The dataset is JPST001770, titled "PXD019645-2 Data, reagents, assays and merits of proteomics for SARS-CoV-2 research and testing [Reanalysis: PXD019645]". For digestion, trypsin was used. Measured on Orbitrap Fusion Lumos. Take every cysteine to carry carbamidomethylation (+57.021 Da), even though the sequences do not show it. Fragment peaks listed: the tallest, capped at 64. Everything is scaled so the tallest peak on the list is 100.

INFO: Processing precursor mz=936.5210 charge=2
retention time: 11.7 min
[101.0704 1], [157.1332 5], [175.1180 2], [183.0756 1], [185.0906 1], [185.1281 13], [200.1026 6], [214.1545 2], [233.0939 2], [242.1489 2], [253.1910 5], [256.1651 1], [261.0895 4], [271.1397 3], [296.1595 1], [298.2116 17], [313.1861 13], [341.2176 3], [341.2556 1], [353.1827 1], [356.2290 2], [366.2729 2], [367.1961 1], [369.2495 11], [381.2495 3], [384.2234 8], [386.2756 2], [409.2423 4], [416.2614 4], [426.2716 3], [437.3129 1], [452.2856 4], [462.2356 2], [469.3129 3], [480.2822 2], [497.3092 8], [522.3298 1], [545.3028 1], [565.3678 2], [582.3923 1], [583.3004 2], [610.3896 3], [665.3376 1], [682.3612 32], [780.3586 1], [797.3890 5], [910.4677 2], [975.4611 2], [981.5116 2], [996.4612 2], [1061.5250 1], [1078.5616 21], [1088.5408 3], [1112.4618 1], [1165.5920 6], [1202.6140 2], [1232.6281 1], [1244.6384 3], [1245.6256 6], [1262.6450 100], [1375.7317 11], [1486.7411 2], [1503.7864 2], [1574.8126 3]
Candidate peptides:
1) ALIAQLPSPAIDHEQLR (high, 99%)
Mods: none; Monoisotopic mass: 1871.0265 Da; Mass error: +0.5 ppm; Share of listed intensity explained: 82%; Cleavages seen: 14 of 16; Measured neutral mass: 1871.027 Da
Marked peaks: y1 (175.1180), y3 (416.2614), y4 (545.3028), y5 (682.3612), y6 (797.3890), y7 (910.4677), y8 (981.5116), y9 (1078.5616), y10 (1165.5920), y10++ (583.3004), y11 (1262.6450), y12 (1375.7317), y13 (1503.7864), y14 (1574.8126), b2 (185.1281), b3 (298.2116), b4 (369.2495), b5 (497.3092), b6 (610.3896), y5-NH3 (665.3376), y6-NH3 (780.3586), y9-NH3 (1061.5250), y11-H2O (1244.6384), y11-NH3 (1245.6256), b5-NH3 (480.2822), a2 (157.1332), a4 (341.2556), a5 (469.3129), a6 (582.3923), int(PS) (185.0906), int(AQ) (200.1026), int(QL-CO) (214.1545), int(QL) (242.1489), int(IAQ) (313.1861), int(PSPA) (353.1827), int(LIAQ) (426.2716), imm. Q (101.0704)